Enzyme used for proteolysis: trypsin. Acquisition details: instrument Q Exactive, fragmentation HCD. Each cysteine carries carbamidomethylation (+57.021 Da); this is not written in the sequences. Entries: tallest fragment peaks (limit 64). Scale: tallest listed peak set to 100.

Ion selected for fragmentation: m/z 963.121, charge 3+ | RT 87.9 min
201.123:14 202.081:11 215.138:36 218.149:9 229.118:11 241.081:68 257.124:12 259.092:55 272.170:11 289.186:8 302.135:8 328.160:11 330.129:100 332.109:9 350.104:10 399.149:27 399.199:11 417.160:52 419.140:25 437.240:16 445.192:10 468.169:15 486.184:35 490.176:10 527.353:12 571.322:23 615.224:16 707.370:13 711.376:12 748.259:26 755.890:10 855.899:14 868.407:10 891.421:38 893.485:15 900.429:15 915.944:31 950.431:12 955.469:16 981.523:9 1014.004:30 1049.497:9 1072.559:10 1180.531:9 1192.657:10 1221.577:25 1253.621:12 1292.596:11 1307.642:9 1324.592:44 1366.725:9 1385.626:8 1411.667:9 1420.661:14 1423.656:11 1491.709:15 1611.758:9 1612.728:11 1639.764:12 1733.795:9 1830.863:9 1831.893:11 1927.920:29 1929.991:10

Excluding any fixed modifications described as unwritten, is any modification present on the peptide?
Yes, the peptide is modified: acetylation on the N-terminus.

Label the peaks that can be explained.
218.149	y2
289.186	y3
1221.577	y10
1292.596	y11
1420.661	y13
1491.709	y14
1830.863	y17
915.944	y17(2+)
1927.920	y18
1014.004	y19(2+)
259.092	b2
330.129	b3
417.160	b4
748.259	b7
201.123	y2-NH3
955.469	y18-H2O(2+)
241.081	b2-H2O
399.149	b4-H2O
486.184	b5-H2O
615.224	b6-H2O
302.135	a3
229.118	internal-DL
332.109	internal-SED
419.140	internal-SSED
437.240	internal-PPLE
445.192	internal-SEDL

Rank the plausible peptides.
(ac)-SEASSEDLVPPLEAGAAPYREEEEAAK, 99%

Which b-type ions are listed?
b2, b3, b4 and b7.

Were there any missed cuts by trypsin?
The count is 1, after R20.

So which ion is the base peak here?
m/z 330.129 represents b3, namely the first 3 residues (SEA), charge 1+.

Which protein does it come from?
Tumor necrosis factor alpha-induced protein 2 (TNFAIP2, Q03169), residues 2 to 28.